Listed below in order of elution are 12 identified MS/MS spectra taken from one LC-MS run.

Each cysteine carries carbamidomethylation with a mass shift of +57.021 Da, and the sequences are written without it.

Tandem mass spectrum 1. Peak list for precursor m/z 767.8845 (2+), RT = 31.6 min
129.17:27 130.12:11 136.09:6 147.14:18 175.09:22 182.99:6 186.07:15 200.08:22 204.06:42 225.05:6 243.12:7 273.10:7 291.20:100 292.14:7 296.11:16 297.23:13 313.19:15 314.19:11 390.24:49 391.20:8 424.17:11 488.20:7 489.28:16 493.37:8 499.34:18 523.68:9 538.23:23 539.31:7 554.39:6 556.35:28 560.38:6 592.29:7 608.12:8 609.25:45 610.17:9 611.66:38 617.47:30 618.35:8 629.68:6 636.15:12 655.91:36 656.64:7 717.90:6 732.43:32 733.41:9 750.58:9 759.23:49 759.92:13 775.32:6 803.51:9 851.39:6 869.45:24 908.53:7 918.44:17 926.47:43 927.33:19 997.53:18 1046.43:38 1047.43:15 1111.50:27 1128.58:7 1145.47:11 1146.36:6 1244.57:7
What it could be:
1. [-17.0265]-QIAQNAGHDGAVVSGK (high, 99%)
Modifications: cyclisation to pyroglutamate on the N-terminus | Order not shown by the fragments: Q1-I2
Annotation:
- 147.14: y1
- 204.06: y2
- 291.20: y3
- 390.24: y4
- 489.28: y5
- 560.38: y6
- 617.47: y7
- 732.43: y8
- 869.45: y9
- 926.47: y10
- 997.53: y11
- 499.34: y11^2+
- 1111.50: y12
- 556.35: y12^2+
- 655.91: y14^2+
- 225.05: b2
- 296.11: b3
- 424.17: b4
- 538.23: b5
- 609.25: b6
- 803.51: b8
- 918.44: b9
- 488.20: b10^2+
- 1046.43: b11
- 1145.47: b12
- 1244.57: b13
- 129.17: y1-18
- 186.07: y2-18
- 273.10: y3-18
- 851.39: y9-18
- 908.53: y10-18
- 592.29: b6-17
- 1128.58: b12-17
- 775.32: a8
- 759.23: precursor-18^2+
- 391.20: y4 M+1
- 539.31: b5 M+1
- 610.17: b6 M+1
- 618.35: y7 M+1
- 733.41: y8 M+1
- 927.33: y10 M+1
- 1047.43: b11 M+1
- 1146.36: b12 M+1

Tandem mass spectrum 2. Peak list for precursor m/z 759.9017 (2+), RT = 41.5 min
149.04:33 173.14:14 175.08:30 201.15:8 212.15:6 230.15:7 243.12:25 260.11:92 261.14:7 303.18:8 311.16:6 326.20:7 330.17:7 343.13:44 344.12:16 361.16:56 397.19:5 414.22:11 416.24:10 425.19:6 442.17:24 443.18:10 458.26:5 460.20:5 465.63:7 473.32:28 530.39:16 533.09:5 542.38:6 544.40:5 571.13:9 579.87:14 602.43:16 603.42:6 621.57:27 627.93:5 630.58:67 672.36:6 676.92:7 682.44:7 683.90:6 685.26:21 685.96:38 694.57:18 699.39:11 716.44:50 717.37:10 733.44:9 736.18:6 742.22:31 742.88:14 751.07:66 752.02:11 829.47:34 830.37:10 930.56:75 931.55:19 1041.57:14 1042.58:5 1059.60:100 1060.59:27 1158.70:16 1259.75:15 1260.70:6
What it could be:
1. MQTVETLNEGLKR (high, 99%)
Modifications: none | Order not shown by the fragments: none
Annotation:
- 175.08: y1
- 303.18: y2
- 416.24: y3
- 473.32: y4
- 602.43: y5
- 716.44: y6
- 829.47: y7
- 930.56: y8
- 1059.60: y9
- 530.39: y9^2+
- 1158.70: y10
- 579.87: y10^2+
- 1259.75: y11
- 630.58: y11^2+
- 694.57: y12^2+
- 260.11: b2
- 361.16: b3
- 460.20: b4
- 699.39: y6-17
- 1041.57: y9-18
- 621.57: y11-18^2+
- 243.12: b2-17
- 343.13: b3-18
- 442.17: b4-18
- 672.36: b6-18
- 571.13: b5-18 or y10-18^2+
- 751.07: precursor-18^2+
- 603.42: y5 M+1
- 717.37: y6 M+1
- 830.37: y7 M+1
- 931.55: y8 M+1
- 1060.59: y9 M+1
- 1260.70: y11 M+1

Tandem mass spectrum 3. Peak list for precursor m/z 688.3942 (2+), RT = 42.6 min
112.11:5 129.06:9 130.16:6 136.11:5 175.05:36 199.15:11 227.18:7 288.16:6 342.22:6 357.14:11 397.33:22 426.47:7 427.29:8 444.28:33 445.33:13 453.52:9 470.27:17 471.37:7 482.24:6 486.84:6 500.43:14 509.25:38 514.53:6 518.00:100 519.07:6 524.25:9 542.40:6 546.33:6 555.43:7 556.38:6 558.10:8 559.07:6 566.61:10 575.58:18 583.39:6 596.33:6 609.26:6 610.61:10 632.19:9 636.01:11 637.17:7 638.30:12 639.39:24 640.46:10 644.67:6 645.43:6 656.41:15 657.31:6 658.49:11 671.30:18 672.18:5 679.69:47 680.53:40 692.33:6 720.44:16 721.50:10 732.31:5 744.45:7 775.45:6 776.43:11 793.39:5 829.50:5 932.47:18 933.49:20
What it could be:
1. ILDQIHPDLRR (high, 99%)
Modifications: none | Order not shown by the fragments: P7-D8, L9-R10
Annotation:
- 175.05: y1
- 444.28: y3
- 656.41: y5
- 793.39: y6
- 397.33: y6^2+
- 518.00: y8^2+
- 575.58: y9^2+
- 632.19: y10^2+
- 227.18: b2
- 342.22: b3
- 470.27: b4
- 583.39: b5
- 720.44: b6
- 932.47: b8
- 427.29: y3-17
- 542.40: y4-17
- 638.30: y5-18
- 639.39: y5-17
- 775.45: y6-18
- 776.43: y6-17
- 199.15: a2
- 555.43: a5
- 679.69: precursor-18^2+
- 445.33: y3 M+1
- 471.37: b4 M+1
- 640.46: y5-17 M+1
- 657.31: y5 M+1

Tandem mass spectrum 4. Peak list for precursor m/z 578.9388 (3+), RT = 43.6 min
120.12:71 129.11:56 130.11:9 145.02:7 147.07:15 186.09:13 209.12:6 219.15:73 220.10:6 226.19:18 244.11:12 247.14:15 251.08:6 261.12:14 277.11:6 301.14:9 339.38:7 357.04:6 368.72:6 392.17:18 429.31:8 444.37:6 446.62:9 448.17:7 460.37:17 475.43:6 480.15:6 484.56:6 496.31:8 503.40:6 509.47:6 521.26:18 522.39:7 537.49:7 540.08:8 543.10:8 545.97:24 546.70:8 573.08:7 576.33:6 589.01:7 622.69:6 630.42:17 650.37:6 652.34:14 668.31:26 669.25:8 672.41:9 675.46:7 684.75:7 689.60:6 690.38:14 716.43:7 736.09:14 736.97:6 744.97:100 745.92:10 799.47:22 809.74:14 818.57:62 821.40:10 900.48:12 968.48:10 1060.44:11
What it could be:
1. VFGKDKCTMFEMNK (high, 99%)
Modifications: only the fixed ones | Order not shown by the fragments: D5-K6
Annotation:
- 147.07: y1
- 261.12: y2
- 392.17: y3
- 521.26: y4
- 668.31: y5
- 799.47: y6
- 900.48: y7
- 1060.44: y8
- 652.34: y10^2+
- 716.43: y11^2+
- 744.97: y12^2+
- 818.57: y13^2+
- 545.97: y13^3+
- 247.14: b2
- 675.46: b6
- 672.41: b11^2+
- 129.11: y1-18
- 244.11: y2-17
- 650.37: y5-18
- 219.15: a2
- 120.12: imm. F
- 522.39: y4 M+1
- 669.25: y5 M+1

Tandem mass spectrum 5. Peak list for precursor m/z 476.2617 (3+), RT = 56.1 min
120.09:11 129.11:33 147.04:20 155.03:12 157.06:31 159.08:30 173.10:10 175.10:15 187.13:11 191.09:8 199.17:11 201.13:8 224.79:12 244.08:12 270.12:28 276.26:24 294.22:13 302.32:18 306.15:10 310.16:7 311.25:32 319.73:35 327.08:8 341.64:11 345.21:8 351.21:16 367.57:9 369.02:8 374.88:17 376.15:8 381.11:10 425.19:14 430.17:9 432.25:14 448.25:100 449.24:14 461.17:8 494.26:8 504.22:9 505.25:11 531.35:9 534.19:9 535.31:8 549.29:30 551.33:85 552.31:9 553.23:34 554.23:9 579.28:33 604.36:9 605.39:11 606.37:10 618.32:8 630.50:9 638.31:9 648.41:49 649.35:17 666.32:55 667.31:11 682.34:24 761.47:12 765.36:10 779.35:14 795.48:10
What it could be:
1. ATHDQLLVTPGFK (high, 99%)
Modifications: none | Order not shown by the fragments: A1-T2
Annotation:
- 147.04: y1
- 294.22: y2
- 351.21: y3
- 448.25: y4
- 224.79: y4^2+
- 549.29: y5
- 648.41: y6
- 761.47: y7
- 173.10: b2
- 310.16: b3
- 425.19: b4
- 553.23: b5
- 666.32: b6
- 779.35: b7
- 129.11: y1-18
- 155.03: b2-18
- 120.09: imm. F
- 449.24: y4 M+1
- 554.23: b5 M+1
- 649.35: y6 M+1
- 667.31: b6 M+1

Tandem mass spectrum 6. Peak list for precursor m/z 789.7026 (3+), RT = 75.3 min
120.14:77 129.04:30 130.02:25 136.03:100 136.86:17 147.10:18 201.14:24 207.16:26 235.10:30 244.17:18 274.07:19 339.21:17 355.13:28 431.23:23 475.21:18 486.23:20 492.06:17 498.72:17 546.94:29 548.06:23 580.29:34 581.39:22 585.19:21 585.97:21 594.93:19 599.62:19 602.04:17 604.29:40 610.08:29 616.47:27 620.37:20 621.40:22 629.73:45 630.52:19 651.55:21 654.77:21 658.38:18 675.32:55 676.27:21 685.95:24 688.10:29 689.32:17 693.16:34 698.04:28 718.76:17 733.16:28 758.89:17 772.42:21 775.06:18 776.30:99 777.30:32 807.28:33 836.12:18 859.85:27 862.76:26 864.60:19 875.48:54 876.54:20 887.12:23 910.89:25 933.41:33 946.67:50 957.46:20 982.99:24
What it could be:
1. FDNHPGSLDGFAYAVTAEEAQK (fairly high, 90%)
Modifications: none | Order not shown by the fragments: F1-S7, L8-D9, G10-A12, Y13-A14, E19-Q21
Annotation:
- 147.10: y1
- 475.21: y4
- 604.29: y5
- 675.32: y6
- 776.30: y7
- 875.48: y8
- 693.16: y13^2+
- 807.28: y15^2+
- 629.73: b12^2+
- 235.10: a2
- 486.23: a4
- 946.67: y9 or b18^2+
- 120.14: imm. F
- 136.03: imm. Y
- 676.27: y6 M+1
- 777.30: y7 M+1
- 876.54: y8 M+1

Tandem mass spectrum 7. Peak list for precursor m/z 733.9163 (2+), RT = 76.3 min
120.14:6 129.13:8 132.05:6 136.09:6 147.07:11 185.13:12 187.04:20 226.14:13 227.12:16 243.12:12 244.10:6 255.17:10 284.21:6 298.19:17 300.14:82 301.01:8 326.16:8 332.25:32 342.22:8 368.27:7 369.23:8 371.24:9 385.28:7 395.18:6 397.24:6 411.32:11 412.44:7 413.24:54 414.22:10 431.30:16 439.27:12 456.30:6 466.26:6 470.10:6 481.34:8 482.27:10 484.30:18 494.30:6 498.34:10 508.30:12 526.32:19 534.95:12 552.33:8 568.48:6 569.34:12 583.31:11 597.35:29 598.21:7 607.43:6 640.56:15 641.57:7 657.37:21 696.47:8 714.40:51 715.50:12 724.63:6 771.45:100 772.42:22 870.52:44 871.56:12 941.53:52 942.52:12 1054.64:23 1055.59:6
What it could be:
1. DALLLAVGGPEVGQK (high, 99%)
Modifications: none | Order not shown by the fragments: D1-A2, P10-E11, G13-Q14
Annotation:
- 147.07: y1
- 332.25: y3
- 431.30: y4
- 657.37: y6
- 714.40: y7
- 771.45: y8
- 870.52: y9
- 941.53: y10
- 1054.64: y11
- 187.04: b2
- 300.14: b3
- 413.24: b4
- 526.32: b5
- 597.35: b6
- 696.47: b7
- 129.13: y1-18
- 395.18: b4-18
- 508.30: b5-18
- 385.28: a4
- 498.34: a5
- 569.34: a6
- 598.21: b6 M+1
- 715.50: y7 M+1
- 772.42: y8 M+1
- 871.56: y9 M+1
- 942.52: y10 M+1
- 1055.59: y11 M+1

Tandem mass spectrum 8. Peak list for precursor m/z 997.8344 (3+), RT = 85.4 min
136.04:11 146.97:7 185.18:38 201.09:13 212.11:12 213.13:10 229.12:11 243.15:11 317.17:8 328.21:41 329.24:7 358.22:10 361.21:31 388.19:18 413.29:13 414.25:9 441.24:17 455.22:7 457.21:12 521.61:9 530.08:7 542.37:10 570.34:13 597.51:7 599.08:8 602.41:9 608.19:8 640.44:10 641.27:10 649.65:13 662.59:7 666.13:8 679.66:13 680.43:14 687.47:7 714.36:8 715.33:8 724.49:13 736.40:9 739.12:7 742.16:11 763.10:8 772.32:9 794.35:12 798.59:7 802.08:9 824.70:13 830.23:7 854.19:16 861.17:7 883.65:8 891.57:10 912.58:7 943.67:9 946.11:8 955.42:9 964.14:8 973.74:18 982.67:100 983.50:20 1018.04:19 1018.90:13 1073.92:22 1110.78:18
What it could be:
1. VIDLETTGQAPPTHGVCEIGWQDVALGK (fairly high, 90%)
Modifications: only the fixed ones | Order not shown by the fragments: V1-D3, G8-Q9, P11-Q22, D23-V24, L26-K28
Annotation:
- 317.17: y3
- 388.19: y4
- 602.41: y6
- 982.67: y18^2+
- 1018.04: y19^2+
- 1110.78: y21^2+
- 328.21: b3
- 441.24: b4
- 570.34: b5
- 772.32: b7
- 185.18: a2
- 413.29: a4
- 542.37: a5

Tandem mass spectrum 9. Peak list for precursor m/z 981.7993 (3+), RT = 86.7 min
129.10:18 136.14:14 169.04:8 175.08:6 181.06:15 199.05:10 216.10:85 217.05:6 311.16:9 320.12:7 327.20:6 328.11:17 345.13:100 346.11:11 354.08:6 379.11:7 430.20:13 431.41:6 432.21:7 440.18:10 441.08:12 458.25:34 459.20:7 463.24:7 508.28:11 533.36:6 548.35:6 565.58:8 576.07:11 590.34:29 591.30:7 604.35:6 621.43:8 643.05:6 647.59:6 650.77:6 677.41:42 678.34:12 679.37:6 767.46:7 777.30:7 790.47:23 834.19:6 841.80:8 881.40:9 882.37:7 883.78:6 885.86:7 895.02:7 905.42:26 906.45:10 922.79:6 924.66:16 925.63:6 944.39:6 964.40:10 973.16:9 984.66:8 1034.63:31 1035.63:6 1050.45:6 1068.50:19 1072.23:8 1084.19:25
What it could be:
1. SQEIYGVVGYKGTSGDFSYDLSGTWAR (high, 99%)
Modifications: none | Order not shown by the fragments: S1-Q2, G6-V7, G9-Y10, K11-F17, W25-A26
Annotation:
- 175.08: y1
- 432.21: y3
- 533.36: y4
- 590.34: y5
- 677.41: y6
- 790.47: y7
- 905.42: y8
- 1068.50: y9
- 924.66: y17^2+
- 1034.63: y19^2+
- 1084.19: y20^2+
- 216.10: b2
- 345.13: b3
- 458.25: b4
- 621.43: b5
- 311.16: b5^2+
- 777.30: b7
- 895.02: b17^2+
- 1050.45: y9-18
- 199.05: b2-17
- 327.20: b3-18
- 328.11: b3-17
- 440.18: b4-18
- 430.20: a4
- 136.14: imm. Y
- 459.20: b4 M+1
- 591.30: y5 M+1
- 906.45: y8 M+1

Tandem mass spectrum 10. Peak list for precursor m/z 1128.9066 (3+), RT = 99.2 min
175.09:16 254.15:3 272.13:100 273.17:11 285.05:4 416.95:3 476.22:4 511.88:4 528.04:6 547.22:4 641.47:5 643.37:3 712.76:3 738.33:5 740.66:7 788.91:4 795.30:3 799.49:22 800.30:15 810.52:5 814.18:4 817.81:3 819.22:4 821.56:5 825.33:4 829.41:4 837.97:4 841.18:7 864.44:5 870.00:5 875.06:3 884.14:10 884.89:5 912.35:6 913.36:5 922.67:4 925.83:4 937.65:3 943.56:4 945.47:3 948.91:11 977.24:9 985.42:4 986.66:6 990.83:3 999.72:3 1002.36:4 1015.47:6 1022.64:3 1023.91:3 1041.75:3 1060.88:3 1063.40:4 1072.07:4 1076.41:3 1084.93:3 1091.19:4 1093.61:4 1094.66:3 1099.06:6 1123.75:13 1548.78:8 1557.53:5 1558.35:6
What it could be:
1. QRVPEEVALAYGTQHSFGPEYIIPAPFDPR (fairly high, 90%)
Modifications: none | Order not shown by the fragments: Q1-R2, V3-L9, Y11-S16, F17-E20, Y21-I22, P24-D28
Annotation:
- 175.09: y1
- 272.13: y2
- 799.49: y7
- 912.35: y8
- 285.05: b2
- 1022.64: b9
- 511.88: b9^2+
- 1093.61: b10
- 884.14: b16^2+
- 1099.06: b20^2+
- 1557.53: b28^2+
- 254.15: y2-18
- 948.91: b17-17^2+ or b17-18^2+
- 977.24: b18-18^2+ or y17-18^2+
- 1094.66: b10 M+1

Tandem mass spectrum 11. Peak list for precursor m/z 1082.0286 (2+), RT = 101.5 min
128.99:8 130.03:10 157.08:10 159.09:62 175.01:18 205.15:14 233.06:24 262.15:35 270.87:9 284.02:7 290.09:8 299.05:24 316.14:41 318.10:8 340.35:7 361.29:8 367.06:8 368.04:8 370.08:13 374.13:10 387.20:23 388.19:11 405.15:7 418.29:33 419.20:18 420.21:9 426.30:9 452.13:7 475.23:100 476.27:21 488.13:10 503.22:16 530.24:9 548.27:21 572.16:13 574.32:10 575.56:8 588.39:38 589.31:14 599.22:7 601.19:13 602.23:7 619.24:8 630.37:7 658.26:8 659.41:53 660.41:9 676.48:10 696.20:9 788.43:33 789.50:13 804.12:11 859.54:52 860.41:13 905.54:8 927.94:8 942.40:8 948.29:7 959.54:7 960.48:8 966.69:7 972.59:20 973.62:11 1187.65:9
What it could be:
1. TMWEAGQTASQIAEALGGVSR (high, 99%)
Modifications: none | Order not shown by the fragments: T1-M2, G6-T8, S10-Q11
Annotation:
- 175.01: y1
- 262.15: y2
- 361.29: y3
- 418.29: y4
- 475.23: y5
- 588.39: y6
- 659.41: y7
- 788.43: y8
- 859.54: y9
- 972.59: y10
- 1187.65: y12
- 233.06: b2
- 419.20: b3
- 548.27: b4
- 619.24: b5
- 905.54: b8
- 157.08: y1-18
- 530.24: b4-18
- 601.19: b5-18
- 658.26: b6-18
- 959.54: b9-17
- 205.15: a2
- 159.09: imm. W
- 476.27: y5 M+1
- 589.31: y6 M+1
- 660.41: y7 M+1
- 789.50: y8 M+1
- 860.41: y9 M+1
- 973.62: y10 M+1

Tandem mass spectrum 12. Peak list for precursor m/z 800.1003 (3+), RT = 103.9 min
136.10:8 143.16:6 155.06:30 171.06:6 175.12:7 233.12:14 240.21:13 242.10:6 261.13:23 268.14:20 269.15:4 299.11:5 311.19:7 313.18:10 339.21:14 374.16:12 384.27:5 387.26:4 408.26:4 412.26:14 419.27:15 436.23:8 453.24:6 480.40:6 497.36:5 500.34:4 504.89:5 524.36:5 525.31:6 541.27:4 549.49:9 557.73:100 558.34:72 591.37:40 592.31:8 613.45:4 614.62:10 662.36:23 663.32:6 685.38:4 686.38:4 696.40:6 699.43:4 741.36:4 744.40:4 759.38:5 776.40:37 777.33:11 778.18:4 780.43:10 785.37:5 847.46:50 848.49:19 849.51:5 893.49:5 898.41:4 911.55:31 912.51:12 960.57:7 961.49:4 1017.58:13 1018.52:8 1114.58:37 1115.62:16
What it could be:
1. LGAAVIESGIPYLPGIANAGDIMR (high, 99%)
Modifications: none | Order not shown by the fragments: L1-G2, E7-S8, G9-I10, P11-Y12, G20-D21, I22-M23
Annotation:
- 175.12: y1
- 419.27: y3
- 591.37: y5
- 662.36: y6
- 776.40: y7
- 847.46: y8
- 960.57: y9
- 1017.58: y10
- 1114.58: y11
- 557.73: y11^2+
- 614.62: y12^2+
- 744.40: y14^2+
- 171.06: b2
- 242.10: b3
- 313.18: b4
- 412.26: b5
- 525.31: b6
- 741.36: b8
- 911.55: b10
- 759.38: y7-17
- 780.43: b9-18
- 893.49: b10-18
- 143.16: a2
- 384.27: a5
- 497.36: a6
- 136.10: imm. Y
- 592.31: y5 M+1
- 663.32: y6 M+1
- 777.33: y7 M+1
- 848.49: y8 M+1
- 912.51: b10 M+1
- 961.49: y9 M+1
- 1018.52: y10 M+1
- 1115.62: y11 M+1

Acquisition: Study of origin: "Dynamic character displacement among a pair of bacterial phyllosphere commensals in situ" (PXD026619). Species listed for the study: Rhizobium sp. Leaf68 and Sphingomonas sp. Leaf257. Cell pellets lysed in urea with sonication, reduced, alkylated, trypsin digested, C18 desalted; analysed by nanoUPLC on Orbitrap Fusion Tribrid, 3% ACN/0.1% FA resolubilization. Enzyme: trypsin. Tandem mass spectra were obtained on Orbitrap Fusion by means of HCD fragmentation. Fragment m/z values are accurate only to about 0.5.